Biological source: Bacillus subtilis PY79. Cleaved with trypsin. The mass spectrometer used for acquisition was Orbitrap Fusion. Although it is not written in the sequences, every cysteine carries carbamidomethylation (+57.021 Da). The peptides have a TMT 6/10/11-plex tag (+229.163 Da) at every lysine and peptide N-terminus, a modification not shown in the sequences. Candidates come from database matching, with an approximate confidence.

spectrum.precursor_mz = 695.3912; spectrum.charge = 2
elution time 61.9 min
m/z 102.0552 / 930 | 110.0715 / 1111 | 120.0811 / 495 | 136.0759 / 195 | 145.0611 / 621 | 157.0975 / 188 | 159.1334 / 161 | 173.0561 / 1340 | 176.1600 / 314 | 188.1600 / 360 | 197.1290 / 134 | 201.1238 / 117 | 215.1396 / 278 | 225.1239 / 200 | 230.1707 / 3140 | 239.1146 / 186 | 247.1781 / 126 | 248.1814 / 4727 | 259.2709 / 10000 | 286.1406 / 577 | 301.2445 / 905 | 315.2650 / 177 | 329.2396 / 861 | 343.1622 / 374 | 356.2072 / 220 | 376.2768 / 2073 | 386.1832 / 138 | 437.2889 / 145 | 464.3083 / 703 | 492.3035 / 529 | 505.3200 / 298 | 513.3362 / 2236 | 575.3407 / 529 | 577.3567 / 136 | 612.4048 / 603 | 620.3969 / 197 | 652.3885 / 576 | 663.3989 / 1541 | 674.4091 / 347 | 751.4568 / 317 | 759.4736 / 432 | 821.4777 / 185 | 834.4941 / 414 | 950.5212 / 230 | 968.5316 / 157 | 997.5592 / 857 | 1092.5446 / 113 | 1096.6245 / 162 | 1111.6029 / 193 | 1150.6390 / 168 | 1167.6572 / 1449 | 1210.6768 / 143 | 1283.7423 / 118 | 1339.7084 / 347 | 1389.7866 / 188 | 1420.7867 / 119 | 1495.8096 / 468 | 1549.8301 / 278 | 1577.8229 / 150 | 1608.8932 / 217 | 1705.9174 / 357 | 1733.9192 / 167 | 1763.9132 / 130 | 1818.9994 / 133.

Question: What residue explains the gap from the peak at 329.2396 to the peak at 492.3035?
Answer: The spacing comes out at 163.0639. That corresponds to tyrosine (Y), residue mass 163.0633.

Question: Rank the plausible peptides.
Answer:
  VYM[Oxidation]VFEK: 0.90

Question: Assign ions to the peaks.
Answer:
230.17 → whole tag
376.28 → y1
663.40 → prec-CH4SO(2+)
102.06 → E immonium
301.24 → a1
329.24 → b1
997.56 → y6-CH4SO
464.31 → a2
652.39 → y3
492.30 → b2
575.34 → b3-CH4SO
120.08 → F immonium
834.49 → y5-CH4SO
674.41 → b4-CH4SO
751.46 → y4
505.32 → y2
950.52 → b6-CH4SO
136.08 → Y immonium
1389.79 → prec
821.48 → b5-CH4SO

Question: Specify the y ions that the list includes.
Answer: y1, y2, y3 and y4.

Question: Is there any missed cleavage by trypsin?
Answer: Zero.

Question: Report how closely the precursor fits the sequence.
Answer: Theory gives m/z 695.3963; the error is then -7.3 ppm.